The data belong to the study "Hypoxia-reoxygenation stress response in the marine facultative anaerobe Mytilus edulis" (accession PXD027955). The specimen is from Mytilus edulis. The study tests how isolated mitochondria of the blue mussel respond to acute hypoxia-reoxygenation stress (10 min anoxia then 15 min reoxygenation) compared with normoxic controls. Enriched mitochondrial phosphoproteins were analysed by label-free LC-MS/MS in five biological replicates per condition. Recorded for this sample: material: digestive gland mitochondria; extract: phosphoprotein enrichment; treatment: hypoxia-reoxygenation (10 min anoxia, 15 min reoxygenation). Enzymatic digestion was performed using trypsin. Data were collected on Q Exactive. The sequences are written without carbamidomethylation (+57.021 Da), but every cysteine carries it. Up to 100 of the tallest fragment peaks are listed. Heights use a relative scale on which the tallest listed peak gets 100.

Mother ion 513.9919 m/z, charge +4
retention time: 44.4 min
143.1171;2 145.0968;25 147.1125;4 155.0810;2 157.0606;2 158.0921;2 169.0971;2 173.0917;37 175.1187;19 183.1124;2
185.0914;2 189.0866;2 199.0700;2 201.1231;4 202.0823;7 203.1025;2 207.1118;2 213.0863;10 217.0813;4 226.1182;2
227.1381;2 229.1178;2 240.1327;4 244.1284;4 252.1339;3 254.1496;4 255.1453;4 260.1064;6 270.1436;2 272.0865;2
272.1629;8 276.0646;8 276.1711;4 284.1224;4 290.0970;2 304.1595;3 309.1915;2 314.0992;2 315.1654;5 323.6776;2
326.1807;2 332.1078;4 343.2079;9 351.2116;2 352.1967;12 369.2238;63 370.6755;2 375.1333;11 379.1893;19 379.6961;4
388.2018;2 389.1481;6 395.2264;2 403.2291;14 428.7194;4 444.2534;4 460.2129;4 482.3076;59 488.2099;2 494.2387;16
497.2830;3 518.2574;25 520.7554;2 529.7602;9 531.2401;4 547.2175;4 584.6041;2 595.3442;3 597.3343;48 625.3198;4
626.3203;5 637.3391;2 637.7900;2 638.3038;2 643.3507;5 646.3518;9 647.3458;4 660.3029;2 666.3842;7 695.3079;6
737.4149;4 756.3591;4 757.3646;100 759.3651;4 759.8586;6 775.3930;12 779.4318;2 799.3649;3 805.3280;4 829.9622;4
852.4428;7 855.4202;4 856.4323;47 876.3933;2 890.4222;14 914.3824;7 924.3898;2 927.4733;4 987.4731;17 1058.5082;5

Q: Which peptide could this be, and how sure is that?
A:
- ATESFKDTDAPDEKDVER (near certain)

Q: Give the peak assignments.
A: 173.0917 = b2, 145.0968 = a2, 518.2574 = y4, 379.1893 = y6-18^2, 175.1187 = y1, 987.4731 = y8, 494.2387 = y8^2, 890.4222 = y7, 403.2291 = y3, 775.3930 = y6, 529.7602 = y9^2, 646.3518 = y5, 695.3079 = y12^2, 1058.5082 = y9, 315.1654 = y5-17^2, 284.1224 = b3-18, 759.3651 = y13^2, 332.1078 = internal DTD, 304.1595 = y2, 388.2018 = y6^2, 155.0810 = b2-18, 584.6041 = y15^3, 637.7900 = y11^2, 323.6776 = y5^2, 158.0921 = y1-17, 520.7554 = y9-18^2, 876.3933 = y15^2, 314.0992 = internal DTD-18
Likely also present: TAVCDIPPR/2 at m/z 514.76, with 369.2238 = y3, 482.3076 = y4, 547.2175 = b5, 597.3343 = y5, 660.3029 = b6, 757.3646 = y6, 856.4323 = y7, 927.4733 = y8